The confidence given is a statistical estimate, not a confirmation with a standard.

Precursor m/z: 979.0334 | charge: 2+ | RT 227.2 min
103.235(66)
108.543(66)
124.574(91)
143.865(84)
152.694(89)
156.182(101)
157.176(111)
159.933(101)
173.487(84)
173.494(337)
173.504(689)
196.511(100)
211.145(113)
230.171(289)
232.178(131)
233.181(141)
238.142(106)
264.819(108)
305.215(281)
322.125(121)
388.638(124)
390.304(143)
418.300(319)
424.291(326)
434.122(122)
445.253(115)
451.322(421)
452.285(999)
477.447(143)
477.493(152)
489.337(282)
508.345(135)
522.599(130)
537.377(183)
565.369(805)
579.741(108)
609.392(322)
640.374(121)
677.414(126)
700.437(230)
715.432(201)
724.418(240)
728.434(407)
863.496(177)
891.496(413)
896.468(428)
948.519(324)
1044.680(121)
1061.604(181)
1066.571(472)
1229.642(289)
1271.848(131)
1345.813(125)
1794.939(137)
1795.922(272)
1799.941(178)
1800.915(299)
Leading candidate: (+304.21)-FIYYGIGDDTGK(+304.21)
Certainty: almost certain
Elemental formula: C79[13C]14H139N15[15N]4O26 | Calculated monoisotopic mass: 1956.0490 Da | Mass error: +1.7 ppm | Backbone bonds with an ion: 10 of 11 | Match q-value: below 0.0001 | Residues whose order the peaks leave open: G7-D8
Peak labels:
cleaved tag: 305.215
a1: 424.291
y1: 451.322
b1: 452.285
y2: 508.345
a2: 537.377
b2: 565.369
y3: 609.392
a3: 700.437
y4: 724.418
b3: 728.434
b4: 891.496
y6: 896.468
b5: 948.519
b6: 1061.604
y8: 1066.571
y9: 1229.642

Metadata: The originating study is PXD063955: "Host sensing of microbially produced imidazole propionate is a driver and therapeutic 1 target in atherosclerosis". Sample species: Mus musculus. Cells lysed in 2% SDS/TCEP buffer with protease and phosphatase inhibitors, boiled, clarified; protein digested and analysed by LC-MS/MS on an Orbitrap Fusion, likely isobaric-labelled multiplexes with peptide fractions. The enzyme used for digestion was trypsin. Fragmentation was carried out by HCD, with Orbitrap Fusion as the instrument.